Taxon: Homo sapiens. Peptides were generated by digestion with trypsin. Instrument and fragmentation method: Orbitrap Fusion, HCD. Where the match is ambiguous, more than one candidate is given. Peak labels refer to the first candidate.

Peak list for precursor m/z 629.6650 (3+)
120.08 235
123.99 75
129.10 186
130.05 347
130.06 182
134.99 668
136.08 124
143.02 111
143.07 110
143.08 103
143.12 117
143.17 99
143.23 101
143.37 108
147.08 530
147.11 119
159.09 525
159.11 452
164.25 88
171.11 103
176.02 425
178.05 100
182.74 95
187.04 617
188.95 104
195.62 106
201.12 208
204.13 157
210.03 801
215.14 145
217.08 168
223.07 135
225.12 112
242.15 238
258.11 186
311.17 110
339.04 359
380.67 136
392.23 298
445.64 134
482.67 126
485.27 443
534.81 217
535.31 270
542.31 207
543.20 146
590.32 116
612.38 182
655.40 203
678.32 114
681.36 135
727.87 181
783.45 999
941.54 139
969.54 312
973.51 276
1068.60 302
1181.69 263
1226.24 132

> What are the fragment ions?
130.05,y1-NH3
147.08,y1
159.09,imm W
258.11,y2-NH3
392.23,b6^2+
485.27,b7^2+
534.81,b8^2+
535.31,b8^2+ isotope
542.31,b4
655.40,b5
783.45,b6
941.54,a7
969.54,b7
1068.60,b8
1181.69,b9

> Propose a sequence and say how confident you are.
R[+6.0201]HEILQWVLQTDSQQ (99%)

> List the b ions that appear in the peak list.
b4, b5, b6, b7, b8 and b9.

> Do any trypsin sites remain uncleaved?
It has none.

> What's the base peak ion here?
Peak at m/z 783.45, assigned b6: the first 6 residues (RHEILQ), charge 1+.

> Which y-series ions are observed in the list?
y1.